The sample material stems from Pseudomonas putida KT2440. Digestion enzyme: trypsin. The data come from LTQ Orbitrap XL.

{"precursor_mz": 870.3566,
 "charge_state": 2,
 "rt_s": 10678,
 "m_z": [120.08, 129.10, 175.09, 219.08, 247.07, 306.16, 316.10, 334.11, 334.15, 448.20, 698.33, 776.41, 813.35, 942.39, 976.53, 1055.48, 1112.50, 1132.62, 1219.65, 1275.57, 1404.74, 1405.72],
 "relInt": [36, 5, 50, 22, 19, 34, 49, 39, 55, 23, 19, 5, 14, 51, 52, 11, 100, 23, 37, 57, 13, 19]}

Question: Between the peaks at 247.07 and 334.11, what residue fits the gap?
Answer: The separation is 87.04, consistent with serine (S) at residue mass 87.03.

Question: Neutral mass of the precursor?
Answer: Take the m/z, subtract 1.00728, multiply what remains by 2, and you get 1738.699 Da.

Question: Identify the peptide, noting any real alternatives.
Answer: DMSMYGLEDYTC[Carbamidomethyl]VR (99%)

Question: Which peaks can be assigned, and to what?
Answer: a_2 at 219.08, b_2 at 247.07, b_3-H2O at 316.10, b_3 at 334.11, y_5 at 698.33, y_6 at 813.35, y_7 at 942.39, y_8 at 1055.48, y_9 at 1112.50, y_10 at 1275.57

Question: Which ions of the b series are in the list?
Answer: b2 and b3.

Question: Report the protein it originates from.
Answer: Medium chain aldehyde dehydrogenase (patD, Q88MT7), residues 455 to 468.